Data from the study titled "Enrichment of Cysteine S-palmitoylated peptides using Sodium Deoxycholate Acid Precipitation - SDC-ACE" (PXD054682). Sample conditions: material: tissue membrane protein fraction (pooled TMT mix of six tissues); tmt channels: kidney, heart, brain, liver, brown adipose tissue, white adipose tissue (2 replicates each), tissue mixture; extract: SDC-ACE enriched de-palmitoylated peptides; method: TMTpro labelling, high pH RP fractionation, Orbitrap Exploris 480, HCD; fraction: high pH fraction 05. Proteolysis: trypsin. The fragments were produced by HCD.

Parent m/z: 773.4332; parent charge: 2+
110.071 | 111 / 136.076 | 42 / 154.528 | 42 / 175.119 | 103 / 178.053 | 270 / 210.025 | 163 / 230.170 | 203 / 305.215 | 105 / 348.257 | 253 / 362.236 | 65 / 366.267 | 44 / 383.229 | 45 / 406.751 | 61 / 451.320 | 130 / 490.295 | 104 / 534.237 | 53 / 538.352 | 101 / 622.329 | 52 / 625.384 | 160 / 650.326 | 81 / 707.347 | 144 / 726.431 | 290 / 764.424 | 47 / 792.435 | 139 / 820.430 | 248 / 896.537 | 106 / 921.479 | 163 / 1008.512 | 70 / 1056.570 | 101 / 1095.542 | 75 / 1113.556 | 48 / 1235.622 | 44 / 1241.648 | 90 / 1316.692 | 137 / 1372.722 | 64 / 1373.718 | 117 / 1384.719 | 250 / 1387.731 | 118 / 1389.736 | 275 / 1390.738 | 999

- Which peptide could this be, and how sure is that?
  [TMTpro]-GQC[Carbamidomethyl]GITSSK[TMTpro], probability 0.99

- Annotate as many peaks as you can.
  451.320 [y1], 538.352 [y2], 625.384 [y3], 726.431 [y4], 896.537 [y6], 1056.570 [y7], 362.236 [b1], 490.295 [b2], 650.326 [b3], 707.347 [b4], 820.430 [b5], 921.479 [b6], 1008.512 [b7], 1095.542 [b8], 622.329 [a3], 792.435 [a5], 764.424 [p-H2O²⁺], 305.215 [whole tag]

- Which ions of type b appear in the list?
  b1, b2, b3, b4, b5, b6, b7 and b8.

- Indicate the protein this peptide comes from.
  Tetraspanin-3 (Tspan3, Q9QY33, Mus musculus), residues 2 to 10.

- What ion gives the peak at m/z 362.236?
  The identity of the m/z 362.236 peak is b1: the first residue (G), charge 1+.

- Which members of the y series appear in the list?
  y1, y2, y3, y4, y6 and y7.